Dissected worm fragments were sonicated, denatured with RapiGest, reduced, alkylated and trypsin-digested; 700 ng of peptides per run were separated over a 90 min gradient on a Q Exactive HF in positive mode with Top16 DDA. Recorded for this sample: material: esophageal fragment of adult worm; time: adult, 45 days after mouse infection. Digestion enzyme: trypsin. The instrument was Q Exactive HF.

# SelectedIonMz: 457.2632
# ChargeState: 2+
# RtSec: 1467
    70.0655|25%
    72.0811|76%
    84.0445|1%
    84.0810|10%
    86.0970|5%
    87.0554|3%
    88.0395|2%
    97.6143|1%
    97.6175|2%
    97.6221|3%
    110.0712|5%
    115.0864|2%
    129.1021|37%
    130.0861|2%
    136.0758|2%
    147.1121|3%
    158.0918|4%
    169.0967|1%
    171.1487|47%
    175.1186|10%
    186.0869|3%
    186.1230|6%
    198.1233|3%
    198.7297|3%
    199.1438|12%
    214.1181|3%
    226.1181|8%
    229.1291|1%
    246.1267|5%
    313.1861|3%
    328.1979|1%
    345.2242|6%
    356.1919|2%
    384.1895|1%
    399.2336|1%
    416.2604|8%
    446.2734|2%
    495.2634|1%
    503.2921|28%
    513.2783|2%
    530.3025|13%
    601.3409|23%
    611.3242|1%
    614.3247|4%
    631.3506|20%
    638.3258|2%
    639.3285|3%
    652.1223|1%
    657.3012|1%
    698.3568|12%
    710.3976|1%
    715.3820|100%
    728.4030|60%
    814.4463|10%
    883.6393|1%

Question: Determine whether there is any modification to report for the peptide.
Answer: No reportable modification.

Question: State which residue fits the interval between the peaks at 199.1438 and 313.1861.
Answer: Observed 114.0423, residue mass 114.0429, matched to asparagine (N).

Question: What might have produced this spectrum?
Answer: {"VVNANAGLR": "99%"}

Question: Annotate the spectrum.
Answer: {"immonium V": 72.0811, "immonium L/I": 86.0970, "immonium N": 87.0554, "y1-NH3": 158.0918, "a2": 171.1487, "y1": 175.1186, "int. NA": 186.0869, "int. VN-CO": 186.1230, "b2": 199.1438, "int. VN": 214.1181, "b3": 313.1861, "y3-NH3": 328.1979, "y3": 345.2242, "int. NAGL": 356.1919, "y4-NH3": 399.2336, "y4": 416.2604, "y5-NH3": 513.2783, "y5": 530.3025, "y6": 601.3409, "y7-NH3": 698.3568, "y7": 715.3820, "y8": 814.4463}

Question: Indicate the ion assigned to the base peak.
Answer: The ion y7 accounts for m/z 715.3820: the last 7 residues (NANAGLR), charge 1+.

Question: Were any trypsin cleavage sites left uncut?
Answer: Missed sites: 0.

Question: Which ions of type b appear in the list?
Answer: b2 and b3.

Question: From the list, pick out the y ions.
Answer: y1, y3, y4, y5, y6, y7 and y8.